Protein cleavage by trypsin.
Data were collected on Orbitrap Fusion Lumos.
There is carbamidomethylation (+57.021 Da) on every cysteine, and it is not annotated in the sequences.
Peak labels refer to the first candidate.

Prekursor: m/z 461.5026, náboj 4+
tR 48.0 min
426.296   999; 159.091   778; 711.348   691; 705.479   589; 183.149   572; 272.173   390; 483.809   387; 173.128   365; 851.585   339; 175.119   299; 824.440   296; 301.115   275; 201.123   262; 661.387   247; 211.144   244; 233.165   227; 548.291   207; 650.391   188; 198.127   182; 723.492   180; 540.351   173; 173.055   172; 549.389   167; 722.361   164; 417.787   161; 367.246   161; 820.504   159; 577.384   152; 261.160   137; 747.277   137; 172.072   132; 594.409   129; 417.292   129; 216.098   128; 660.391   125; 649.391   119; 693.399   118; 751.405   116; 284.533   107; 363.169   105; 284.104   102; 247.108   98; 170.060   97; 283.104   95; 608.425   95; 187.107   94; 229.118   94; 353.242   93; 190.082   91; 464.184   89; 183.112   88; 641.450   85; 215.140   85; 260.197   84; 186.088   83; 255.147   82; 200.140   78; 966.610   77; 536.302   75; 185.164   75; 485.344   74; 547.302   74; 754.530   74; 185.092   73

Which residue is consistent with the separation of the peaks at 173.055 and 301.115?
Difference 128.060, in line with glutamine (Q) (residue mass 128.059).

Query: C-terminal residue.
Lysine, written K.

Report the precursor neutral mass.
1841.981 Da, found by subtracting 1.00728 from the m/z and multiplying the difference by 4.

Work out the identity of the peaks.
* 485.344 = y4
* 641.450 = y5
* 754.530 = y6
* 851.585 = y7
* 426.296 = y7++
* 284.533 = y7+++
* 966.610 = y8
* 483.809 = y8++
* 540.351 = y9++
* 173.055 = b2
* 301.115 = b3
* 417.787 = y7-NH3++
* 283.104 = b3-H2O
* 747.277 = b6-NH3
* 367.246 = PLR internal
* 577.384 = PLRPI internal
* 705.479 = PLRPIK internal
* 159.091 = immonium W

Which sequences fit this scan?
DGQYNWLDPLRPIKK [99%]

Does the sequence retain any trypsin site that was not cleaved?
Cleavage was missed after K14, for a total of 1.

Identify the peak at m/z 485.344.
The peak at m/z 485.344 is y4: the last 4 residues (PIKK), charge 1+.

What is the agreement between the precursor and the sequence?
Referenced to the computed m/z of 461.5020, the error is +1.3 ppm.